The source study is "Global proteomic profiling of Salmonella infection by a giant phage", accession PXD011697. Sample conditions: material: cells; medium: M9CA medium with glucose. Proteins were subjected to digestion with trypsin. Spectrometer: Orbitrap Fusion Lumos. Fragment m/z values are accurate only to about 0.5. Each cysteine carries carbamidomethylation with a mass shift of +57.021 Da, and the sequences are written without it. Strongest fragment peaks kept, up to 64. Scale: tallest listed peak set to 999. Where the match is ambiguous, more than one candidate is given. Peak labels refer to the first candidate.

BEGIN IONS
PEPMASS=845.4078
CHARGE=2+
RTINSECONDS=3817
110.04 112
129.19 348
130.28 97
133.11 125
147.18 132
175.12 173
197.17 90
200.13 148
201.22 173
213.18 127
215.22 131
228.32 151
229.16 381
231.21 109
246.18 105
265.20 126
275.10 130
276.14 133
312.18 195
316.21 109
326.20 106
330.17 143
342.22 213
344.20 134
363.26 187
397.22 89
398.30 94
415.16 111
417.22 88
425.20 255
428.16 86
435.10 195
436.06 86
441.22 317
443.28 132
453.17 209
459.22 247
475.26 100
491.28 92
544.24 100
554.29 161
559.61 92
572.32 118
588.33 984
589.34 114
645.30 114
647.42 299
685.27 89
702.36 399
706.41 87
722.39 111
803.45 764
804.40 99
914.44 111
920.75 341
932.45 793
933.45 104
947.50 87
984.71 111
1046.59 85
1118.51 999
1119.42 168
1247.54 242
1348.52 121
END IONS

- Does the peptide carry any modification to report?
  No, none.

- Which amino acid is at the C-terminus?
  Arginine, i.e. R.

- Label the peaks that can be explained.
  175.12 y1 +R, 276.14 y2 +T, 363.26 y3 +S, 491.28 y4 +Q, 588.33 y5 +P, 702.36 y6 +N, 803.45 y7 +T, 932.45 y8 +E, 1118.51 y9 +W, 1247.54 y10 +E, 1348.52 y11 +T, 229.16 b2 +ID, 342.22 b3 +L, 443.28 b4 +T, 572.32 b5 +E, 914.44 y8-H2O, 425.20 b4-H2O, 554.29 b5-H2O, 201.22 a2, 544.24 a5, 589.34 y5 isotope, 804.40 y7 isotope, 933.45 y8 isotope, 1119.42 y9 isotope

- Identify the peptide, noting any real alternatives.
  IDLTEWETNPQSTR
Estimated probability: 0.99
Not ruled out: nothing close

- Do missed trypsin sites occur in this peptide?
  Missed sites: 0.

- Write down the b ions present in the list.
  b2, b3, b4 and b5.

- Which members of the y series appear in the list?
  y1, y2, y3, y4, y5, y6, y7, y8, y9, y10 and y11.

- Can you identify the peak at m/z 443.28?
  The ion observed at m/z 443.28 is b4. It represents the first 4 residues (IDLT), charge 1+.